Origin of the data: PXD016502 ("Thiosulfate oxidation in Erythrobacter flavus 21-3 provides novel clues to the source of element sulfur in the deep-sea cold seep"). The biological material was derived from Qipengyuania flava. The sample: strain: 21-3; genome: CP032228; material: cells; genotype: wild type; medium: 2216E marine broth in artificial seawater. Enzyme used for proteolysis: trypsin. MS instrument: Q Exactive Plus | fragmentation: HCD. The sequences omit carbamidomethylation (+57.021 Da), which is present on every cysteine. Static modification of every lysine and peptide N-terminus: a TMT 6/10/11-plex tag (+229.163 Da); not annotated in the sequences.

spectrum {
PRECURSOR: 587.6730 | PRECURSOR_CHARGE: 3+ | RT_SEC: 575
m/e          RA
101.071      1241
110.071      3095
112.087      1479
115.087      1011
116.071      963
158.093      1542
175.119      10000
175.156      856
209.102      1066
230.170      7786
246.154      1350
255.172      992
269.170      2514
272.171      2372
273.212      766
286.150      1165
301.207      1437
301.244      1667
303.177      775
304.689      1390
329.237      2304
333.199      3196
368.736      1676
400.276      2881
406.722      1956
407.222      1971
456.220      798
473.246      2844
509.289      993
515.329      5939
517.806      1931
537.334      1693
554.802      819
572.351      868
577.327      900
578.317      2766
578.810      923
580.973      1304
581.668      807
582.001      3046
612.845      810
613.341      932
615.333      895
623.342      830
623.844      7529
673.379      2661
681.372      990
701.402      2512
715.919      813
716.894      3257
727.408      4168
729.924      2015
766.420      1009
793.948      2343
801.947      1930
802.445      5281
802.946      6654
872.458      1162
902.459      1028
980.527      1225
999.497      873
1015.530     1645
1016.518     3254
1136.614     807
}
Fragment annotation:
- y1 +R, 175.12
- y2 +Q, 303.18
- y4 +VI, 515.33
- y6 +PD, 727.41
- y10++, 577.33
- y11++ +A, 612.85
- y12++ +H, 681.37
- y13++ +A, 716.89
- b1 +V, 329.24
- b2 +A, 400.28
- b3 +H, 537.33
- b3++, 269.17
- b4++ +A, 304.69
- b5++ +G, 333.20
- b8++ +VNR, 517.81
- b10++ +PD, 623.84
- b11++ +V, 673.38
- b12++ +I, 729.92
- b13++ +Q, 793.95
- y1-NH3, 158.09
- y2-NH3, 286.15
- y8-NH3, 980.53
- y10-NH3, 1136.61
- b8-NH3++, 509.29
- b10-NH3++, 615.33
- a1, 301.24
- precursor-H2O+++, 581.67
- precursor-NH3+++, 582.00
- internal AH, 209.10
- immonium Q, 101.07
- immonium H, 110.07
- immonium R-NH3, 112.09
- intact tag, 230.17
- y11++ isotope, 613.34
Proposed sequence: VAHAGVNRPDVIQR
Chance of being right: 99%
PTMs: only the fixed ones; Formula: C73[13C]4H130N25[15N]O21; Calculated monoisotopic mass: 1760.0008 Da; Mass error: -2.1 ppm; Bonds covered: 10 of 13; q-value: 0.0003; Order taken from the database: V6-R8, P9-D10